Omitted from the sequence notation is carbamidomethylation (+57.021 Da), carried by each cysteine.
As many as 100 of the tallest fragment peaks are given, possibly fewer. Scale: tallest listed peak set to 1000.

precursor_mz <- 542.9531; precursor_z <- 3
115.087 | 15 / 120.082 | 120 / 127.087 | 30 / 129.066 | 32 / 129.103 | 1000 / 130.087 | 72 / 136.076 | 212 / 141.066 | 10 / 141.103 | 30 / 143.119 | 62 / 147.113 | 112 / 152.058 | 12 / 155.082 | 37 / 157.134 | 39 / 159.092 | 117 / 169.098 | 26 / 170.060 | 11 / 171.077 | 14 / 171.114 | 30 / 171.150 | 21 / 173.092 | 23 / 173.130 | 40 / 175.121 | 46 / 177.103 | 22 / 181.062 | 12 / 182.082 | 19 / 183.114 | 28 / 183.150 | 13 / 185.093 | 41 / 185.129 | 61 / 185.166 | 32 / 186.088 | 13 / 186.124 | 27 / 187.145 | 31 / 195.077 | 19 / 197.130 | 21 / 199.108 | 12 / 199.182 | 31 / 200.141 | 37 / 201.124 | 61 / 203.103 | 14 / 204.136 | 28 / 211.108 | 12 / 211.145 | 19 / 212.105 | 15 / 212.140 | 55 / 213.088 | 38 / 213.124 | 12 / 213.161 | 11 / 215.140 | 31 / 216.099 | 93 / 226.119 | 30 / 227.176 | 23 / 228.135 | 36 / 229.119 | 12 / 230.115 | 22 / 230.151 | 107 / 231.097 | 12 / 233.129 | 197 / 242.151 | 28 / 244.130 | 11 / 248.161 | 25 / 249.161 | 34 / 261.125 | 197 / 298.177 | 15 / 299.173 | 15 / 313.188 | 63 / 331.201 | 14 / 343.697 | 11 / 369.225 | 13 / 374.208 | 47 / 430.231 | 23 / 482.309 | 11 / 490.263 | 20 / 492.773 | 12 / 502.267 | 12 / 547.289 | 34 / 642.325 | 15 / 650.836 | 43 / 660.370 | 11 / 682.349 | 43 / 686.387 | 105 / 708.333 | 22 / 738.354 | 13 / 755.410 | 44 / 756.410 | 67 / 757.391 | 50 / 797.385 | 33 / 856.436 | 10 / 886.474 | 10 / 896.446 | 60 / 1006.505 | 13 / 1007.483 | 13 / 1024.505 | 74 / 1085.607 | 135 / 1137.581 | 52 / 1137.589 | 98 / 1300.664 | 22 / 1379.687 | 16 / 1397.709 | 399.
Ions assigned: 147.113 (y1 +K), 248.161 (y2 +T), 547.289 (y6), 660.370 (y7 +I), 797.385 (y8 +D(na)), 896.446 (y9 +V), 1024.505 (y10 +Q), 1300.664 (y12 +YI), 650.836 (y12²⁺), 1397.709 (y13 +P), 230.151 (b2 +TK), 490.263 (b4 +PY), 1137.589 (b10), 1379.687 (b13 +GGQ), 129.103 (y1-H2O), 130.087 (y1-NH3), 1006.505 (y10-H2O), 1007.483 (y10-NH3), 642.325 (y12-NH3²⁺), 212.140 (b2-H2O), 213.124 (b2-NH3), 228.135 (internal IGG), 374.208 (internal PYI), 502.267 (internal PYIQ), 136.076 (imm. Y)
Call: TKPYIQVDIGGGQTK + a sodium ion in place of a proton (+21.982 Da) (site open)
Reliability: 0.90

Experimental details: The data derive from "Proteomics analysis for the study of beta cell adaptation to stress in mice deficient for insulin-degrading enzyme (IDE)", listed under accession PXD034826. The origin of the sample is Mus musculus. Conditions of this sample: strain: NOD; material: pancreatic islets. The digestion used trypsin. Instrument used: timsTOF. Processing: isotope clusters collapsed and converted to charge 1; other peaks left as measured.